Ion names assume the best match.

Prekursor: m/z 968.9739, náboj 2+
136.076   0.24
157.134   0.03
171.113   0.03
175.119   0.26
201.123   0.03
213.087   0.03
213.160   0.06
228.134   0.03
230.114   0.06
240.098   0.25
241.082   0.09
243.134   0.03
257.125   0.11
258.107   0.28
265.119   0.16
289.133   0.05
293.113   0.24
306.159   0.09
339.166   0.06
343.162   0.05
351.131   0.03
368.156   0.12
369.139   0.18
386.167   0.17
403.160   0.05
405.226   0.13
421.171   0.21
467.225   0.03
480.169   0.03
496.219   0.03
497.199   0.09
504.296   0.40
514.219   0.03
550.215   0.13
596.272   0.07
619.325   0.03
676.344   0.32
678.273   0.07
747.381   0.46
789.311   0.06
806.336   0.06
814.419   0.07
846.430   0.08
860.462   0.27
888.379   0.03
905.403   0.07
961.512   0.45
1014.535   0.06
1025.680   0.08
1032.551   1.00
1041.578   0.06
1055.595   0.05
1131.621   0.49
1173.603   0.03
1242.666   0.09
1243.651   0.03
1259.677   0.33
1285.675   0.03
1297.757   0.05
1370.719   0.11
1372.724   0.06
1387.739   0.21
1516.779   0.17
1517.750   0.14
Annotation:
  136.076 Y immonium
  171.113 internal VA
  175.119 y1
  228.134 internal QV
  230.114 internal EQ-CO
  240.098 internal EQ-H2O
  257.125 internal QQ
  258.107 internal EQ
  265.119 a2
  289.133 y2-NH3
  293.113 b2
  306.159 y2
  343.162 internal AGDV
  368.156 internal QEQ-H2O
  386.167 internal QEQ
  403.160 b3-H2O
  405.226 y3
  421.171 b3
  504.296 y4
  550.215 b4
  619.325 y5
  676.344 y6
  678.273 b5
  747.381 y7
  789.311 b6-NH3
  806.336 b6
  860.462 y8
  888.379 b7-NH3
  905.403 b7
  961.512 y9
  1014.535 y10-H2O
  1032.551 y10
  1131.621 y11
  1259.677 y12
  1370.719 y13-NH3
  1387.739 y13
  1516.779 y14
Putative peptide: YEQEQQVATLAGDVVMR
Match confidence: 0.99
Alternatives: none close
PTMs: none
Chemical formula: C82H133N23O29S
Monoisotopic mass: 1935.9360 Da
Precursor error: -1.4 ppm
Intensity explained: 82%
Order not shown by the fragments: Y1-E2

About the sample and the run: Peptides were generated by digestion with trypsin. Note that the instrument was Q Exactive.